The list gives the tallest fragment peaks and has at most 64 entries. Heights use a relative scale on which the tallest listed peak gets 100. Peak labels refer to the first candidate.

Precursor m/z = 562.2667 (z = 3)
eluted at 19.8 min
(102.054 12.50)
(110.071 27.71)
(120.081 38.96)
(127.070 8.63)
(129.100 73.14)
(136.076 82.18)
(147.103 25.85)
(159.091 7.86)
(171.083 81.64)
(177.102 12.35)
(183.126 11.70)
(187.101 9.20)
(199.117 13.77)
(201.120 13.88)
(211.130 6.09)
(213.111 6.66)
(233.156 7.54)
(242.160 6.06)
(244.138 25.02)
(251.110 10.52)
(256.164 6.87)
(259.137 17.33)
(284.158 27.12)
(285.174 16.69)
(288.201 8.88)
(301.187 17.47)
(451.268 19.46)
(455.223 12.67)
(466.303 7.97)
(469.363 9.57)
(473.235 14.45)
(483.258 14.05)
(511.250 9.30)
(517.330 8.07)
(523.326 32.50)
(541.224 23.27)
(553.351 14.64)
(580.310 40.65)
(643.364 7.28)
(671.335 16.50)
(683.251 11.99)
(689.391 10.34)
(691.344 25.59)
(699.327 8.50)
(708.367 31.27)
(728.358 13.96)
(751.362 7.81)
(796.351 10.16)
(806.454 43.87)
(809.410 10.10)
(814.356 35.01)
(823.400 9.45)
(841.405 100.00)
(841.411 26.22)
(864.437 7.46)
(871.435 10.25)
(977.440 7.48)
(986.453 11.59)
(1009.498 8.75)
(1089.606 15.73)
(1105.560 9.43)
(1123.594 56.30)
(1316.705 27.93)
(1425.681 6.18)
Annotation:
y2+: 288.201
y3+: 451.268
y4+: 580.310
y5+: 708.367
y6+: 871.435
y7+: 986.453
b4+: 473.235
b6+: 699.327
b7+: 814.356
b8+: 977.440
y5-NH3+: 691.344
b4-H2O+: 455.223
b7-H2O+: 796.351
a6+: 671.335
E immonium: 102.054
Y immonium: 136.076
Likeliest peptide: KDQTPEDYQEYLR
P(correct): 0.99
Modified residues: none
Molecular formula: C73H109N19O27
Cleavages seen: 7 of 12
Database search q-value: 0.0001
Neutral mass: 1683.778 Da

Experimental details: Proteins were digested with trypsin.